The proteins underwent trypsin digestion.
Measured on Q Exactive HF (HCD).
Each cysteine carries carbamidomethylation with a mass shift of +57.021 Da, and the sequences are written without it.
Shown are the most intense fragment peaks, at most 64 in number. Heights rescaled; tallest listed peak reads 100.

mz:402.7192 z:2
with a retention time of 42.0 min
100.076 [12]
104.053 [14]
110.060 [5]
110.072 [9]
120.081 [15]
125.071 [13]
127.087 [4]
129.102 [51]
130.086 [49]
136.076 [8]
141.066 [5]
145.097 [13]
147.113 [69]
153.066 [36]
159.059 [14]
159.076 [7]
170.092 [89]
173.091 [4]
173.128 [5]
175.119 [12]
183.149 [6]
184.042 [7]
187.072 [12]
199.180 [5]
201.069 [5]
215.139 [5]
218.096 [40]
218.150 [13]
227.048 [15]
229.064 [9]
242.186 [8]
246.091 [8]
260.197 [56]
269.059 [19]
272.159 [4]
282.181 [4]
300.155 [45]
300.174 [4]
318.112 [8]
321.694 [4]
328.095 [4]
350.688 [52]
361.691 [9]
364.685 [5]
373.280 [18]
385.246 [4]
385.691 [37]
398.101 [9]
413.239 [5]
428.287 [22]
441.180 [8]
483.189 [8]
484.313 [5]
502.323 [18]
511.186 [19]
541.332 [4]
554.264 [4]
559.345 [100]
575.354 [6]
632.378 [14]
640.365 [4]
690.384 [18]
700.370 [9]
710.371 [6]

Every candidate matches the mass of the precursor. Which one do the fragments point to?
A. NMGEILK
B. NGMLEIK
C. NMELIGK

Answer: A
Count of matched b and y ions: 7 for A, 4 for B and 4 for C.

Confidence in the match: high
Peak assignments: y5 (559.35), y1 (147.11), y2 (260.20), y1-H2O (129.10), y1-NH3 (130.09), internal-GEI (300.16), a2 (218.10), y6 (690.38), y4 (502.32), y3 (373.28), M immonium (104.05), b2-NH3 (229.06), b2 (246.09), internal-MGE (318.11), y2-H2O (242.19), internal-GEIL (413.24), y4-H2O (484.31), y5-H2O (541.33)